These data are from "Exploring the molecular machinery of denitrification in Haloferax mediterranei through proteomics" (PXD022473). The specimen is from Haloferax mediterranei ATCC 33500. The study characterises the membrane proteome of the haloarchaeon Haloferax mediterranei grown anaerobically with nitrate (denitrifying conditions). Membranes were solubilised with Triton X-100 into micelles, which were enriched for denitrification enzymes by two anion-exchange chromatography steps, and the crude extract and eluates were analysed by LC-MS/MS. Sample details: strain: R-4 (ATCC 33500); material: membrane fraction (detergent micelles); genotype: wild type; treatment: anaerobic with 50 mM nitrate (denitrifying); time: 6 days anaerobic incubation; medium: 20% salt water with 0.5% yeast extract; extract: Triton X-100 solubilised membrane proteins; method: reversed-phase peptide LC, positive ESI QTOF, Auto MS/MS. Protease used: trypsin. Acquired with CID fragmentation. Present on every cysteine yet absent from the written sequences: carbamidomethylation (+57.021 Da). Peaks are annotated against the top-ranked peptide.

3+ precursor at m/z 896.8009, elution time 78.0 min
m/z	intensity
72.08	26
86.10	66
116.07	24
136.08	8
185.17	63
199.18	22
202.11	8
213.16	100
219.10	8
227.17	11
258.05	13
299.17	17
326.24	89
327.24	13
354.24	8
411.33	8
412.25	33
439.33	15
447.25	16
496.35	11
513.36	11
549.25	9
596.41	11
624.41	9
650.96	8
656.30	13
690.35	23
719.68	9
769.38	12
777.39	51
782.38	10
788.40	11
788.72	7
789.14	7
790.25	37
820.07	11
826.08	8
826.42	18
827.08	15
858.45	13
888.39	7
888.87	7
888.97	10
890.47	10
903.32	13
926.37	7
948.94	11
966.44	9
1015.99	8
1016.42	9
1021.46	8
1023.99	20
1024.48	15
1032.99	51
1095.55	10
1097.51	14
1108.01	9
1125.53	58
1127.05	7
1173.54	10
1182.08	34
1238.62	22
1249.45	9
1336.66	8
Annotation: 116.07 is y1, 656.30 is y6, 769.38 is y7, 1238.62 is y11, 1032.99 is y18(2+), 1125.53 is y20(2+), 1182.08 is y21(2+), 826.08 is y22(3+), 213.16 is b2, 326.24 is b3, 439.33 is b4, 496.35 is b5, 624.41 is b6, 782.38 is y14-NH3(2+), 1023.99 is y18-H2O(2+), 1024.48 is y18-NH3(2+), 185.17 is a2, 596.41 is a6, 199.18 is internal-LI-CO, 227.17 is internal-LI, 412.25 is internal-LIGQ, 72.08 is V immonium, 86.10 is L/I immonium, 826.42 is y22(3+) M+1
Matches:
  LVLIGQPEEEGREQILDIHTQSSP - 0.90
Modifications: none; Chemical formula: C116H190N32O41; Calculated mass: 2687.3766 Da; Precursor error: +1.6 ppm; Share of listed intensity explained: 61%; Bond coverage: 9 of 23; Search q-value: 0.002; From protein: AAA family ATPase (aaa, I3R764); Residues: 625-648; Precursor neutral mass: 2687.381 Da